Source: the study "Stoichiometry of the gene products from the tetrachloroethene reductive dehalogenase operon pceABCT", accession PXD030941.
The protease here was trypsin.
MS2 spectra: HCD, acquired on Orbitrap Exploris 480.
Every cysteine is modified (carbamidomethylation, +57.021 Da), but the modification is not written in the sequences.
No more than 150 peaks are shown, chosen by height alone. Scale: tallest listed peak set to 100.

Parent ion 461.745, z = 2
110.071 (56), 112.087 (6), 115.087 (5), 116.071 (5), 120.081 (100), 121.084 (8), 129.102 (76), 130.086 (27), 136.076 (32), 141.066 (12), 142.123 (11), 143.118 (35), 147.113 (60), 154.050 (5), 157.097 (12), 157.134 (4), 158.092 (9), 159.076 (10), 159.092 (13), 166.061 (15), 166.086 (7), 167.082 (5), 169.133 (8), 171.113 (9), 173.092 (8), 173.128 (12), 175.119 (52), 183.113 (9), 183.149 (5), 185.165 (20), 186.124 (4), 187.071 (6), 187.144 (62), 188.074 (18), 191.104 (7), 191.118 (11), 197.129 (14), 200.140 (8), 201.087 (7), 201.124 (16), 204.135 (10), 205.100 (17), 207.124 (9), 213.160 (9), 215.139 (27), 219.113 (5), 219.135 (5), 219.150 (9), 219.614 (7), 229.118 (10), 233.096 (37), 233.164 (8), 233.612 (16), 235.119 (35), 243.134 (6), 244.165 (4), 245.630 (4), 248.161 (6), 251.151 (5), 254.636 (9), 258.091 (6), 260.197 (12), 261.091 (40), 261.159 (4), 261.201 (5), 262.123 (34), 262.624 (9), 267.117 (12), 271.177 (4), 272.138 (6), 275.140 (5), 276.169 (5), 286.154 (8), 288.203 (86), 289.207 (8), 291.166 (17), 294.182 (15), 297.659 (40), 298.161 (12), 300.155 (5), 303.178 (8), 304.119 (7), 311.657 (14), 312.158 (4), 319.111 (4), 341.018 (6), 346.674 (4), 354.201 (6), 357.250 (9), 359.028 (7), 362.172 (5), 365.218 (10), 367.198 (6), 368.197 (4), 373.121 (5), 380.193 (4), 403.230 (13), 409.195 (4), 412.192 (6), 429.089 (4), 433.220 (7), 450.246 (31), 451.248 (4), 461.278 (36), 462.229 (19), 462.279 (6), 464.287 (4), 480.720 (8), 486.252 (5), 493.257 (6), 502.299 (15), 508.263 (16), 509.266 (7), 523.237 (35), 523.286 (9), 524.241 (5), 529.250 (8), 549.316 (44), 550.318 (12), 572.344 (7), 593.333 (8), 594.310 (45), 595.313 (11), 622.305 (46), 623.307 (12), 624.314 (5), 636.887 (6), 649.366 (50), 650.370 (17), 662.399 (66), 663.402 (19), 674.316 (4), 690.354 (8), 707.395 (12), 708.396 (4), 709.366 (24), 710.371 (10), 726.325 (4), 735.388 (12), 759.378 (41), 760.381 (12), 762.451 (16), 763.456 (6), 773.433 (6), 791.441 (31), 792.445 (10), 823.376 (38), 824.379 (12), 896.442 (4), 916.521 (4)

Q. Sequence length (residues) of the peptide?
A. It contains 7 residues.

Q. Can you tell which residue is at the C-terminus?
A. R, arginine.

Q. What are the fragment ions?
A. 112.09 -> Imm-R-17, 120.08 -> Imm-F, 121.08 -> Imm-F iso1, 158.09 -> y1-17, 175.12 -> y1, 233.10 -> a2, 261.09 -> b2, 286.15 -> y2-17, 303.18 -> y2, 433.22 -> y3-17, 450.25 -> y3, 451.25 -> y3 iso1, 549.32 -> y4, 550.32 -> y4 iso1, 662.40 -> y5, 663.40 -> y5 iso1, 773.43 -> y6-18, 791.44 -> y6, 792.45 -> y6 iso1

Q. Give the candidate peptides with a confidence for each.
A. MEIVFQR [very strong]

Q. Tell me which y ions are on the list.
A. y1, y2, y3, y4, y5 and y6.

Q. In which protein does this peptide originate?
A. 2-oxoglutarate oxidoreductase (GQ588_09200, A0A857DIN1), residues 1 to 7.

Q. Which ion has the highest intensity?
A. The ion Imm-F gives the peak at m/z 120.081; it corresponds to the immonium ion of phenylalanine.